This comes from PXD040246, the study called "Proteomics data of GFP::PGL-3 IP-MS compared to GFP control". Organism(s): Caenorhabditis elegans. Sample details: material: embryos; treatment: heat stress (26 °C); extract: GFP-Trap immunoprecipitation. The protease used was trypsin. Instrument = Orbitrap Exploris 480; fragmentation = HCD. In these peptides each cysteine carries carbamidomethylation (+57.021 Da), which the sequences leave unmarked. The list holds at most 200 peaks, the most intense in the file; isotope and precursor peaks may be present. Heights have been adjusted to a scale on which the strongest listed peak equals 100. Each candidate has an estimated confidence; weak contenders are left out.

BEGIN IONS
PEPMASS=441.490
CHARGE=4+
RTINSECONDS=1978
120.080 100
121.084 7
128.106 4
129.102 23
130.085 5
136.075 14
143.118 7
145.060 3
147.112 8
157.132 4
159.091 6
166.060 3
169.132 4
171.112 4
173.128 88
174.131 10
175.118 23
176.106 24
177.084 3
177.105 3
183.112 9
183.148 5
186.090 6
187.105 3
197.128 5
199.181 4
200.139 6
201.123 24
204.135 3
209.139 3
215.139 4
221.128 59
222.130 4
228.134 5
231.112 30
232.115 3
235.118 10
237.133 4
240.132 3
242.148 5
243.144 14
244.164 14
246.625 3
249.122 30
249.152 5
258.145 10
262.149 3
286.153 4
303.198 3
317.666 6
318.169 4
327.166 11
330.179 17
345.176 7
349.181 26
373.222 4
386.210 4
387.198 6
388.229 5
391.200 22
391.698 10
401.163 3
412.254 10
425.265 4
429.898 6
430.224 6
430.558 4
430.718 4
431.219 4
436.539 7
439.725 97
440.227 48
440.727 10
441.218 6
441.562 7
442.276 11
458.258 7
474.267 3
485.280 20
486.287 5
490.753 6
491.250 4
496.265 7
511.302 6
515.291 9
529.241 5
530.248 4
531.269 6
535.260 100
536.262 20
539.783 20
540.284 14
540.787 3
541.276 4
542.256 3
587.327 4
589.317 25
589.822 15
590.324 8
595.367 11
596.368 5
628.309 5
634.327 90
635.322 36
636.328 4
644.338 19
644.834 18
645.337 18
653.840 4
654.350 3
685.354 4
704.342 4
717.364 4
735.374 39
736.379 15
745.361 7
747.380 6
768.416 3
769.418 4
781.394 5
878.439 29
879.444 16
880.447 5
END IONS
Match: SLSGLQVSIPHEKPDR (prob. 0.99)
Molecular formula: C76H127N23O25
Calculated mass: 1761.9373 Da
Explained intensity: 35%
Backbone bonds with an ion: 12 of 15
Precursor neutral mass: 1761.931 Da
Residues whose order the peaks leave open: S1-L2, S3-G4, P14-D15
Peak assignments: 173.128 [a2], 174.131 [a2 M+1], 175.118 [y1], 183.112 [b2-18], 201.123 [b2], 240.132 [int(LSG-18)], 258.145 [int(LSG)], 327.166 [b4-18], 345.176 [b4], 387.198 [y3], 391.200 [y6^2], 391.698 [y6^2 M+1], 430.718 [y7-18^2], 439.725 [y7^2], 440.227 [y7^2 M+1], 440.727 [y7^2 M+2], 458.258 [b5], 496.265 [y8^2], 515.291 [y4], 531.269 [y9-17^2], 539.783 [y9^2], 540.284 [y9^2 M+1], 540.787 [y9^2 M+2], 589.317 [y10^2], 589.822 [y10^2 M+1], 590.324 [y10^2 M+2], 644.338 [y5], 781.394 [y6], 878.439 [y7], 879.444 [y7 M+1], 880.447 [y7 M+2]